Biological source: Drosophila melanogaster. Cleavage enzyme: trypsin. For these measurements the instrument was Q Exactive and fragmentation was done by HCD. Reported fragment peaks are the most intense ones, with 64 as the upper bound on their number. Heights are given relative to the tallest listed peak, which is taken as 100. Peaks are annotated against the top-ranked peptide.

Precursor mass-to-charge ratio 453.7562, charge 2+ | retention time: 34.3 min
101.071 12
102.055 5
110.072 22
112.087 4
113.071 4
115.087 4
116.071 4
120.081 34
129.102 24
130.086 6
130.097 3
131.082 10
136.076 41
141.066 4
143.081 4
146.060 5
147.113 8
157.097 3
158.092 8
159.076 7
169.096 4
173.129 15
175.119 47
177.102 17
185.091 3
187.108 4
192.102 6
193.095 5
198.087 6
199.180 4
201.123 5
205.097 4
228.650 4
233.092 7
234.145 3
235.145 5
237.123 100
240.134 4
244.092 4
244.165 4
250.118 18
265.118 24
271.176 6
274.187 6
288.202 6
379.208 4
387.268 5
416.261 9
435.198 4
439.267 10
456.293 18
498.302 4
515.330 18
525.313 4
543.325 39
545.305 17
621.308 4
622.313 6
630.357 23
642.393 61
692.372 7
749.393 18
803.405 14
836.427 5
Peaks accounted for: y1 +R at 175.119; y2 +L at 288.202; y4 +PA at 456.293; y4 2+ at 228.650; y5 +S at 543.325; y6 +V at 642.393; b2 +TY at 265.118; y1-NH3 at 158.092; y2-NH3 at 271.176; y4-NH3 at 439.267; y5-H2O at 525.313; a2 at 237.123; int(SP-CO) at 157.097; int(PA) at 169.096; int(SP) at 185.091; int(VS) at 187.108; Imm-R-NH3 at 112.087; Imm-Y at 136.076
Sequences that fit:
1) TYVSPALR: 99%
Formula: C41H67N11O12; Calculated mass: 905.4971 Da; Error: +0.9 ppm; Matched intensity: 49%; Residues whose order the peaks leave open: T1-Y2, P5-A6